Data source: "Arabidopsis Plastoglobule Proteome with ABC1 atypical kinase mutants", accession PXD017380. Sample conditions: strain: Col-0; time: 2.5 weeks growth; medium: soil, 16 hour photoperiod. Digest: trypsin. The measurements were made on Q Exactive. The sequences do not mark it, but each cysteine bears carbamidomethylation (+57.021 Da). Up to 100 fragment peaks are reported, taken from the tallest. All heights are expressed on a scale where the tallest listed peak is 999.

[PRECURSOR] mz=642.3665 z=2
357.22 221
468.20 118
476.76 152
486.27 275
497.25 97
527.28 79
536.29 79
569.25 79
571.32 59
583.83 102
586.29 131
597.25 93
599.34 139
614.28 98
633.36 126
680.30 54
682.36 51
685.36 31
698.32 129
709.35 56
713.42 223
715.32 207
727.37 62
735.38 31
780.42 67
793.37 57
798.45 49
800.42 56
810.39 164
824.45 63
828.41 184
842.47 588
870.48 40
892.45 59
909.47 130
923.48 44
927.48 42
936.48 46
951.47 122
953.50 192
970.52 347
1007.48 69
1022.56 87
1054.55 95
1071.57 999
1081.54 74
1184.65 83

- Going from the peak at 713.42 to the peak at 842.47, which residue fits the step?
  The gap equals 129.05 and corresponds to glutamate (E), which has a residue mass of 129.04.

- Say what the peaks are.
  y6 = 713.42; y7 = 842.47; y8 = 970.52; y9 = 1071.57; y9²⁺ = 536.29; y10 = 1184.65; b5 = 571.32; b6 = 685.36; b7 = 798.45; b8 = 927.48; y7-H2O = 824.45; y8-NH3 = 953.50; y8-H2O²⁺ = 476.76; y9-NH3 = 1054.55; y9-H2O²⁺ = 527.28; y10-H2O²⁺ = 583.83; b7-H2O = 780.42; b8-H2O = 909.47; b9-H2O = 1022.56; precursor-H2O²⁺ = 633.36

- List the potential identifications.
  VLTQENIEIPK
Estimated confidence: secure, 99%

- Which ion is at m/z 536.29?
  The ion y9²⁺ gives the peak at m/z 536.29; it corresponds to the last 9 residues (TQENIEIPK), charge 2+.

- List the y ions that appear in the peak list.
  y6, y7, y8, y9 and y10.